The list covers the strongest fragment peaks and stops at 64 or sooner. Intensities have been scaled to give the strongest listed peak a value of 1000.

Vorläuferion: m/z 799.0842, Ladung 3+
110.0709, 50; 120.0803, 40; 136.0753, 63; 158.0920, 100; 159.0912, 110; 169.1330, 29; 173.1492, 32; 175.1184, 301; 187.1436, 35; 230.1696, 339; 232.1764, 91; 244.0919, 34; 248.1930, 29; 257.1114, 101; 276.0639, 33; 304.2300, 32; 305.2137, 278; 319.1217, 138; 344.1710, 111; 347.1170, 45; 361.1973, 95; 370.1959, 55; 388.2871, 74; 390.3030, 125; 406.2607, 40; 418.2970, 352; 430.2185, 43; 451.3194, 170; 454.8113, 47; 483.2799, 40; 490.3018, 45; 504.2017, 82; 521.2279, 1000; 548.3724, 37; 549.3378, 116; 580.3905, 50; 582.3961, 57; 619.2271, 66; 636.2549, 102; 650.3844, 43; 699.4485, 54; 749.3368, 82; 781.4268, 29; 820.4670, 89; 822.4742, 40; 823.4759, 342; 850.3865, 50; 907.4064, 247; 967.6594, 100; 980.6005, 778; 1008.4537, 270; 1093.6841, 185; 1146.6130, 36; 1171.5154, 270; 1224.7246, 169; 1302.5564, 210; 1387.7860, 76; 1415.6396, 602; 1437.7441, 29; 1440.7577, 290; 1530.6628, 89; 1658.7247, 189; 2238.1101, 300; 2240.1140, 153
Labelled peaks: y1 +R = 175.1184, y2 +W = 361.1973, y3 +C[Carbamidomethyl] = 521.2279, y4 +D = 636.2549, y5 +L = 749.3368, y6 +T = 850.3865, y7 +G = 907.4064, y8 +T = 1008.4537, y9 +Y = 1171.5154, y10 +M = 1302.5564, y11 +I = 1415.6396, y12 +D = 1530.6628, y14 +GA = 1658.7247, b4 = 980.6005, b5 +I = 1093.6841, b6 +M = 1224.7246, b7 +Y = 1387.7860, y1-NH3 = 158.0920, y2-NH3 = 344.1710, y3-NH3 = 504.2017, y4-NH3 = 619.2271, int GAD = 244.0919, int DC[Carbamidomethyl] = 276.0639, int C[Carbamidomethyl]W-CO = 319.1217, int C[Carbamidomethyl]W = 347.1170, immonium Y = 136.0753, immonium W = 159.0912, whole tag = 305.2137
Putative peptide: [TMTpro]-K[TMTpro]GADIMYTGTLDC[Carbamidomethyl]WR
How sure: very strong
Precursor mass error: -0.6 ppm
Intensity explained: 62%
Bonds covered: 13 of 14
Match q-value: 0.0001
Source protein: ADP/ATP translocase 1 (Slc25a4, P48962)
Position in protein: 245-259
Species: Mus musculus
Measured neutral mass: 2394.231 Da
Order taken from the database: G2-A3

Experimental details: Species sampled: Mus musculus. Experimental condition: material: chondrocytes; extract: total protein (unenriched); fraction: 12. Proteins were subjected to digestion with trypsin. The instrument used was Orbitrap Fusion Lumos.